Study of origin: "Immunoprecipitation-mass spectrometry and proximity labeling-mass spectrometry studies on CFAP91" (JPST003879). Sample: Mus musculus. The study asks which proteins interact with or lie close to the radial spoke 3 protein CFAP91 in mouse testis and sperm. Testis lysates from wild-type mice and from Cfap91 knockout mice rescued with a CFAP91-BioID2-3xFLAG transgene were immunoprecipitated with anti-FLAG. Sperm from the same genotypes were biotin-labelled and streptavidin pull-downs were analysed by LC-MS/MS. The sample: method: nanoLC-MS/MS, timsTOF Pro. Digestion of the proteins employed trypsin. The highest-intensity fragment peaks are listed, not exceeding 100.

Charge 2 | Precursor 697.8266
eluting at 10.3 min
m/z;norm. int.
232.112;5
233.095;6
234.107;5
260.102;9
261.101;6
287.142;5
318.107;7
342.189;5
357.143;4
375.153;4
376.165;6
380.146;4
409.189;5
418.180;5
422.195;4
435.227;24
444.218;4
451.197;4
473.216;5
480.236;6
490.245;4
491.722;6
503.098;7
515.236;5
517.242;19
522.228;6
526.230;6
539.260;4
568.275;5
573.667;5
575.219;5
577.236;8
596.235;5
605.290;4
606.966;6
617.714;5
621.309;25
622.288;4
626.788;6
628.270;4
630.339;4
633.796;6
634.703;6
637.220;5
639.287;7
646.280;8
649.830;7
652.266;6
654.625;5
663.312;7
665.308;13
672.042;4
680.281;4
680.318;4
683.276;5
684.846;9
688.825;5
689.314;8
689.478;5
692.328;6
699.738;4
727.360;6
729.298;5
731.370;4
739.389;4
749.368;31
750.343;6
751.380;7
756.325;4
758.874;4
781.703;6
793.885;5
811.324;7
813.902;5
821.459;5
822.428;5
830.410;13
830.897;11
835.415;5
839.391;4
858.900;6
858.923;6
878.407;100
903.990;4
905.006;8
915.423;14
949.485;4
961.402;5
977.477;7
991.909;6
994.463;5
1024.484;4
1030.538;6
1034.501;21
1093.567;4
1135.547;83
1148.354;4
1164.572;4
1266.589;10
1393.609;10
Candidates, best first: {"[Carbamidomethyl]-AMTGVEQWPYR": "80%", "other": "20%"}
Neutral mass: 1393.639 Da
Ions assigned: 878.407 is y6 | 1135.547 is y9 | 749.368 is y5 | 621.309 is y4 | 435.227 is y3 | 1034.501 is y8 | 517.242 is b5 | 1266.589 is y10 | 260.102 is b2 | 689.314 is p-NH3++ | 646.280 is b6 | 977.477 is y7 | 233.095 is internal MT | 633.796 is y10++ | 480.236 is y7-H2O++ | 568.275 is y9++ | 688.825 is p-H2O++ | 418.180 is b4 | 232.112 is a2 | 756.325 is b7-H2O | 628.270 is b6-H2O